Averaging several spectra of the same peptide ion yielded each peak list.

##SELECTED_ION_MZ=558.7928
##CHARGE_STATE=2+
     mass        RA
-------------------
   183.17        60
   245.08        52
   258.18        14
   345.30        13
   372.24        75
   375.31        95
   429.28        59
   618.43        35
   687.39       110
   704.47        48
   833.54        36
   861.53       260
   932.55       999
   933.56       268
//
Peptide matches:
- AIADELEEVK (highly likely)
Modifications: none; Intensity explained: 76%; Backbone bonds with an ion: 3 of 9; Stretches of unproven order: A1-I2, D4-E7, E8-K10
Peak annotations: y8 = 932.55 | y8 iso1 = 933.56 | y7 = 861.53 | y3 = 375.31

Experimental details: The sample under study is from Zea mays. Tandem mass spectra were obtained by HCD. The fragment scans are low resolution (about ±0.5 m/z).